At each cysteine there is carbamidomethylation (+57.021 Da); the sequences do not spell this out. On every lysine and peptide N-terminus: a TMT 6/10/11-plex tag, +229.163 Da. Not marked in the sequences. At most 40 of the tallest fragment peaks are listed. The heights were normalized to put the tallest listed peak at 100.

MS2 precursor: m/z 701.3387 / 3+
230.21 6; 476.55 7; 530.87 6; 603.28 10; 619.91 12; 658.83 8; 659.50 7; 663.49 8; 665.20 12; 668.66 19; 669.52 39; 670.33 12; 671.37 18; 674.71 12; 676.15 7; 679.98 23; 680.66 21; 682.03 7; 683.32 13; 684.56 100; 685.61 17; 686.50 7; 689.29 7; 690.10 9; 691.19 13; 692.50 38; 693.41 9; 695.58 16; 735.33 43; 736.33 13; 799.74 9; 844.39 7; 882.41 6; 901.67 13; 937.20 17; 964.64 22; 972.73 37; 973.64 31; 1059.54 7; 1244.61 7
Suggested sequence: ATFADFCAQGAEICRR [0.90]
Calculated monoisotopic mass: 2101.0036 Da | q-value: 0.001 | Source protein: Peroxisomal acyl-coenzyme A oxidase 2 (Acox2, P97562) | Residues whose order the peaks leave open: T2-D5, A8-R15
Ions assigned: y9^2 = 530.87 | y11^2 = 684.56 | y15^2 = 901.67 | b5 = 735.33 | b6 = 882.41 | b15^2 = 964.64 | y7-NH3 = 844.39 | parent-H2O^3 = 695.58 | b5 13C = 736.33

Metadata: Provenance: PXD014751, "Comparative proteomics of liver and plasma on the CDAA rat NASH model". Sampled organism(s): Rattus norvegicus. Sample conditions: strain: Han Wistar (RjHan:WI); time: 12 weeks on diet; diet: CDAA and CSAA animals mixed in one TMT plex. Protease for the digest: trypsin. These are CID spectra acquired on Orbitrap Fusion Lumos. Fragment m/z values are accurate only to about 0.5.